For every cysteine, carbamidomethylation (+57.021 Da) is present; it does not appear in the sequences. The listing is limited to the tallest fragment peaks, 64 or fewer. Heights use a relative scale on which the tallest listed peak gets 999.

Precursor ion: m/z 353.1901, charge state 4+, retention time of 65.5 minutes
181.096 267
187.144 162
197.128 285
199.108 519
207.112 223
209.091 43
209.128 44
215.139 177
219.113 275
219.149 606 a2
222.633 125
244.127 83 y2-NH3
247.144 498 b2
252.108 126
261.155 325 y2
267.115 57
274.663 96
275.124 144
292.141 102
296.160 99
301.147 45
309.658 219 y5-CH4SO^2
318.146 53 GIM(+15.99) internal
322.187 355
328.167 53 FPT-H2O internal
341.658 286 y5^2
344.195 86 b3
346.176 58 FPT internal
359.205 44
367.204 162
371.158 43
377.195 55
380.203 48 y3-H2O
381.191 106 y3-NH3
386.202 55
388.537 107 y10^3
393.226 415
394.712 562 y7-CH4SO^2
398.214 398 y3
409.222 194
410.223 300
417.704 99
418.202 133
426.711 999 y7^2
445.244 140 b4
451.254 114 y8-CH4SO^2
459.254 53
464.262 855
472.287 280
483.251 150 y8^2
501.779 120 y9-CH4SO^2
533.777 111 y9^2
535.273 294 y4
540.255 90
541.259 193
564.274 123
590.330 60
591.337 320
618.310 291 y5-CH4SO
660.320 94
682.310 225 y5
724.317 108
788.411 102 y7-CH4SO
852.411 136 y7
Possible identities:
1) VFPTLGIM(+15.99)HHNK (confidence 99%)
Mods: oxidation on M8
Elemental formula: C64H100N18O16S
Calculated monoisotopic mass: 1408.7285 Da
Intensity explained: 47%
Bond coverage: 8 of 11
Source protein: Elongation factor 1-gamma (EEF1G, P26641)
Location: 114-125
Residues whose order the peaks leave open: V1-F2, G6-I7, N11-K12

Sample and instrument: Taxonomy: Homo sapiens. Sample conditions: material: cell lysate tryptic digest; method: 1D RP UHPLC-MS/MS, 480 min gradient. Dissociation method: HCD.